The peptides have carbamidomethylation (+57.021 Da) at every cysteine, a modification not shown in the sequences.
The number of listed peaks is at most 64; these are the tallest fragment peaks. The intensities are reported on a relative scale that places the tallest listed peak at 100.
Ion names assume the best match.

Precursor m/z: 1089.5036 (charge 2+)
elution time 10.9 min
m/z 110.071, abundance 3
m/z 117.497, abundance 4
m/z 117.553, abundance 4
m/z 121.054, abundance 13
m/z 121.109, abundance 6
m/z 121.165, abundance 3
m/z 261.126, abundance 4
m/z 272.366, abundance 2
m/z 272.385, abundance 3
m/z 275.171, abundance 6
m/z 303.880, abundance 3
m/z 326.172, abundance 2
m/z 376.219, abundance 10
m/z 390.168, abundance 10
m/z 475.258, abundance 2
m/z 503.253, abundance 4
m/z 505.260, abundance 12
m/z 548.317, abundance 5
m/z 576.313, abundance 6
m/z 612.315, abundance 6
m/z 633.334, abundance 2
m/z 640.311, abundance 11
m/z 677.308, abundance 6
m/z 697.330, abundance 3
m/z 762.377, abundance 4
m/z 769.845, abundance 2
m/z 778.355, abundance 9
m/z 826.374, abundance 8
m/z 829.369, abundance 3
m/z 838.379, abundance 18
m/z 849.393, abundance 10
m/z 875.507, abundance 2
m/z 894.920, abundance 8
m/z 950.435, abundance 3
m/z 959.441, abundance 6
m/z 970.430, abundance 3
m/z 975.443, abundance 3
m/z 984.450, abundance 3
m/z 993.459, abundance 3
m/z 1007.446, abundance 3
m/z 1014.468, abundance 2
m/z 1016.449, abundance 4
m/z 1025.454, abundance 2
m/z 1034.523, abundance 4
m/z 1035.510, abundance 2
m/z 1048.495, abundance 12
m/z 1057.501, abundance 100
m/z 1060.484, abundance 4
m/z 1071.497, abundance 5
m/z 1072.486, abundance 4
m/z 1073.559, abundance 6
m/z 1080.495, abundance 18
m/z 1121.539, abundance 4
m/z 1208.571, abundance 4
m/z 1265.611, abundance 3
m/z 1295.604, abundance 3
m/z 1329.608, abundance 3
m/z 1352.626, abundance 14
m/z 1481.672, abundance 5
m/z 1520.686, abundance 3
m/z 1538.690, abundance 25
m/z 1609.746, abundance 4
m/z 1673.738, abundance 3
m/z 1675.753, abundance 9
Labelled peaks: 275.171 y3 +GAK, 376.219 y4 +T, 505.260 y5 +E, 677.308 y7 +GD, 778.355 y8 +T, 849.393 y9 +A, 1121.539 y12 +SGK, 1208.571 y13 +S, 1295.604 y14 +S, 1352.626 y15 +G, 1481.672 y16 +E, 1538.690 y17 +G, 769.845 y17 2+, 1675.753 y18 +H, 838.379 y18 2+, 894.920 y19 2+ +L, 959.441 y20 2+ +E, 261.126 b2 +LM[Oxidation], 390.168 b3 +E, 503.253 b4 +L, 640.311 b5 +H, 697.330 b6 +G, 826.374 b7 +E, 970.430 b9 +GS, 1329.608 b13, 1673.738 b17, 1016.449 b21 2+, 1520.686 y17-H2O, 829.369 y18-H2O 2+, 950.435 y20-H2O 2+, 326.172 b3-CH4SO, 576.313 b5-CH4SO, 633.334 b6-CH4SO, 762.377 b7-CH4SO, 993.459 b10-CH4SO, 1265.611 b13-CH4SO, 1609.746 b17-CH4SO, 1007.446 b21-H2O 2+, 475.258 a4, 612.315 a5, 1057.501 precursor-CH4SO 2+, 1080.495 precursor-H2O 2+, 110.071 imm(H)
Hits: {"LM[Oxidation]ELHGEGSSSGKATGDETGAK": 0.99}
PTMs: oxidation on M2; Chemical formula: C87H144N26O37S; Matched intensity: 80%; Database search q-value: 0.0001; From protein: Small ribosomal subunit protein eS1 (RPS3A, P61247); Protein's organism: Homo sapiens; Neutral mass: 2176.993 Da; Residues the ladder does not order: L1-M2, S11-K13, G16-D17, G20-A21

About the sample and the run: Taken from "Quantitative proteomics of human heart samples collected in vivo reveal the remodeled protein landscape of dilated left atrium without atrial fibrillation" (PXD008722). Organism of origin: Homo sapiens. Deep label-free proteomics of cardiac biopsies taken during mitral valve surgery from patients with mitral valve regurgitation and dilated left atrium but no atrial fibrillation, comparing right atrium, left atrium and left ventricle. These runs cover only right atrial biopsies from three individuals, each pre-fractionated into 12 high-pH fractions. Enzymatic digestion was performed using trypsin. The peptide ions were fragmented by HCD; the mass spectrometer was Q Exactive.